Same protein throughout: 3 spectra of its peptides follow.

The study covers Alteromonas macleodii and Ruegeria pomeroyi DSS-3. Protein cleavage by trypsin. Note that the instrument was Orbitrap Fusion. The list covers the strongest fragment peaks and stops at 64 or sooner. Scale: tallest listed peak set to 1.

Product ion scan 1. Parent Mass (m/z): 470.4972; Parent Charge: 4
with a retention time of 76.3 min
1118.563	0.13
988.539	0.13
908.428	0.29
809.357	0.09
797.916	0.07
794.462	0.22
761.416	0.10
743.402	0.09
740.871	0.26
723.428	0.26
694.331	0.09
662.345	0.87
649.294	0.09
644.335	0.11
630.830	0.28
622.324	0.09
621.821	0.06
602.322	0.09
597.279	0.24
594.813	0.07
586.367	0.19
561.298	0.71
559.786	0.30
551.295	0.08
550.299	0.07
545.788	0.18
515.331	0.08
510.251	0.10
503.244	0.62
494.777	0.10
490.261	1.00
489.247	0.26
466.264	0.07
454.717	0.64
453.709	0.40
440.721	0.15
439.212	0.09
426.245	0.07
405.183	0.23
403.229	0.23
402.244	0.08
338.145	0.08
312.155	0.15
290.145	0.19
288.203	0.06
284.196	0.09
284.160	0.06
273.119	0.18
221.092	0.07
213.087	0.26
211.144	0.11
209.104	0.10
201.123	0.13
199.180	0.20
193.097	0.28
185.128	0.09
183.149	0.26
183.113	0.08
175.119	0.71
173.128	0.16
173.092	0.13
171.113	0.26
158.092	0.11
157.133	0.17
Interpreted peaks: 175.119 is y1, 290.145 is y2, 403.229 is y3, 490.261 is y4, 561.298 is y5, 662.345 is y6, 761.416 is y7, 597.279 is b5, 694.331 is b6, 809.357 is b7, 405.183 is b7^2, 908.428 is b8, 454.717 is b8^2, 503.244 is b9^2, 1118.563 is b10, 559.786 is b10^2, 158.092 is y1-NH3, 273.119 is y2-NH3, 644.335 is y6-H2O, 743.402 is y7-H2O, 173.092 is int TA, 173.128 is int VT-CO, 183.113 is int VT-H2O, 183.149 is int PI-CO, 201.123 is int VT, 209.104 is int AH, 211.144 is int PI, 213.087 is int PD, 312.155 is int PDV, 338.145 is int EAH
Peptide call: MKEAHPDVPIVTASLDR 99%
Likely also present: VAILGYGSQGHAHALNLR (4+, m/z 470.01): 171.113 is b2, 284.196 is b3, 288.203 is y2, 402.244 is y3, 515.331 is y4, 586.367 is y5, 723.428 is y6, 794.462 is y7, 988.539 is y9

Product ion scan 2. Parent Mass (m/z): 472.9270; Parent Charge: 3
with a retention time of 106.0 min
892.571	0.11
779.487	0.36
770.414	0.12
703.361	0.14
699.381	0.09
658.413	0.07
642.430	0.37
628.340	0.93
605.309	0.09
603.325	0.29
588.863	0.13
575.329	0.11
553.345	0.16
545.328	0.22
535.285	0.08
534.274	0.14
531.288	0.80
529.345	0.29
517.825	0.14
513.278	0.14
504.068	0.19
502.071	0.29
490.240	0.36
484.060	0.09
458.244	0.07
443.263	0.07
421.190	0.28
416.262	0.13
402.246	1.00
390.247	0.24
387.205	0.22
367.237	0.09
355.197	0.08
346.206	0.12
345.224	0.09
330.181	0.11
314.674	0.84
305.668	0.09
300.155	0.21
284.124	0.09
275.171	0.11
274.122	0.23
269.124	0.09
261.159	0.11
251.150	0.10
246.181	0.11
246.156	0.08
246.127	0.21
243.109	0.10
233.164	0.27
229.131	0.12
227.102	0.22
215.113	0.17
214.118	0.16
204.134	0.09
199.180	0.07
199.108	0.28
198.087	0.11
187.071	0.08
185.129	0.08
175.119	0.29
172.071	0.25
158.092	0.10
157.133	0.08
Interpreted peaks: 175.119 is y1, 246.156 is y2, 345.224 is y3, 402.246 is y4, 531.288 is y5, 628.340 is y6, 314.674 is y6^2, 699.381 is y7, 770.414 is y8, 261.159 is b2, 421.190 is b3, 534.274 is b4, 158.092 is y1-NH3, 229.131 is y2-NH3, 513.278 is y5-H2O, 305.668 is y6-H2O^2, 233.164 is a2, 157.133 is int LA-CO, 185.129 is int LA, 187.071 is int EG, 199.108 is int PE-CO, 227.102 is int PE, 246.127 is int LC(cam)-CO, 274.122 is int LC(cam), 284.124 is int PEG, 387.205 is int LC(cam)L, 458.244 is int C(cam)LLA
Peptide call: FLC(cam)LLAAPEGVAR 99%
Likely also present: GGGAAAAALHLIALGR (3+, m/z 473.61): 172.071 is b3, 243.109 is b4, 416.262 is y4, 529.345 is y5, 642.430 is y6, 779.487 is y7, 892.571 is y8

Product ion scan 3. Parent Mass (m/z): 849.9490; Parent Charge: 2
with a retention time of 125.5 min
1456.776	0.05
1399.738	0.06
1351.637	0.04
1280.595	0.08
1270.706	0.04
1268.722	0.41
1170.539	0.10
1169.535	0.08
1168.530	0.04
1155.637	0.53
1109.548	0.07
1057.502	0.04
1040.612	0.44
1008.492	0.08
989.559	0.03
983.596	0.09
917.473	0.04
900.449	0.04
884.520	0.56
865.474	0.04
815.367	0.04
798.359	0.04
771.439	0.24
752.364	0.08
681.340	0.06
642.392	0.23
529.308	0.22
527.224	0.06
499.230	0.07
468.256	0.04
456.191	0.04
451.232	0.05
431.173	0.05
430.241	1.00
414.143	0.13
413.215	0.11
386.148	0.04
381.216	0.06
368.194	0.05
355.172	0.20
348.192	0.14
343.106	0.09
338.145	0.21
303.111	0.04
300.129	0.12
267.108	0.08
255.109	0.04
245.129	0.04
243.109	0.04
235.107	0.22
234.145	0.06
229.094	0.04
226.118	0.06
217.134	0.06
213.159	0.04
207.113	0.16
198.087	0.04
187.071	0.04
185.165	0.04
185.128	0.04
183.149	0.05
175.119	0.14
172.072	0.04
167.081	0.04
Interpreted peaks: 175.119 is y1, 430.241 is y4, 529.308 is y5, 642.392 is y6, 771.439 is y7, 884.520 is y8, 983.596 is y9, 1040.612 is y10, 1155.637 is y11, 1268.722 is y12, 1456.776 is y14, 243.109 is b3, 300.129 is b4, 431.173 is b5, 815.367 is b9, 1057.502 is b11, 413.215 is y4-NH3, 414.143 is b5-NH3, 527.224 is b6-NH3, 172.072 is int GN, 185.165 is int VL-CO, 213.159 is int VL, 229.094 is int GNG, 303.111 is int NGM
Peptide call: AGNGMLDGVLELVPSAR 99%

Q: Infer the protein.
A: Uracil phosphoribosyltransferase (upp, Q5LPC2, Ruegeria pomeroyi).

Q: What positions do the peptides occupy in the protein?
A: AGNGMLDGVLELVPSAR (81-97), FLCLLAAPEGVAR (158-170), MKEAHPDVPIVTASLDR (171-187).

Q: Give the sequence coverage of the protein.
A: 47 of its 210 residues (22%).